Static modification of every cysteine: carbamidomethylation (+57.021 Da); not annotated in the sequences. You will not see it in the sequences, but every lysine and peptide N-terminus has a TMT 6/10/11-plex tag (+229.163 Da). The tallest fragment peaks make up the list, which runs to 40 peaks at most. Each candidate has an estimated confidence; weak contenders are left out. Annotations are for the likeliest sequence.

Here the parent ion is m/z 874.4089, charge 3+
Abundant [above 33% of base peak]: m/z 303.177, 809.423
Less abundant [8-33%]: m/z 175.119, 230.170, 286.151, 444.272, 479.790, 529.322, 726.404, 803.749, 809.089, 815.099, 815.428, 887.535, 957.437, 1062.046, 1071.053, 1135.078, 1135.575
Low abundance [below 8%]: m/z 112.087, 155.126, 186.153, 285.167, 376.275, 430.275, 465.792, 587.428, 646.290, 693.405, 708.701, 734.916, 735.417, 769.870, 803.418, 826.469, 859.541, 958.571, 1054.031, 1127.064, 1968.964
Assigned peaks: 175.12 is y1, 303.18 is y2, 646.29 is y5, 587.43 is b1, 887.54 is b4, 444.27 is b4 2+, 958.57 is b5, 479.79 is b5 2+, 529.32 is b6 2+, 285.17 is y2-H2O, 286.15 is y2-NH3, 957.44 is y8-H3PO4, 734.92 is b10-H3PO4 2+, 859.54 is a4, 112.09 is imm(R-NH3), 230.17 is whole tag, 735.42 is b10-H3PO4 2+ M+1
Top hit: KGNEAVAS[Phospho]RDLS[Phospho]ENNDQR
Match confidence: very strong, 99%
Elemental formula: C94[13C]8H173N31[15N]2O43P2 | Monoisotopic mass: 2620.2049 Da | Error: -0.0 ppm | Share of listed intensity explained: 50% | Bond coverage: 7 of 17 | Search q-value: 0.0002 | Protein: Golgi membrane protein 1 (GOLM1, Q8NBJ4) | Order not fixed by the main ion series: G2-E4, A7-E13, N14-D16

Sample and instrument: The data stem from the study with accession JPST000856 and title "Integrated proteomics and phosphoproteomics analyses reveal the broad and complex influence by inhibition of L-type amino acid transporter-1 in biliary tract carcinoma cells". The sample was obtained from Homo sapiens. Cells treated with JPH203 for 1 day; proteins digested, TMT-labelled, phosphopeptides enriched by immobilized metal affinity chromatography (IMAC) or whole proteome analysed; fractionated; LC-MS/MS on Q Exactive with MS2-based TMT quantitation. Conditions of this sample: strain: HuCCT1; material: biliary tract cancer cells; extract: IMAC phosphopeptide enrichment. The proteins underwent trypsin digestion. MS used: Q Exactive.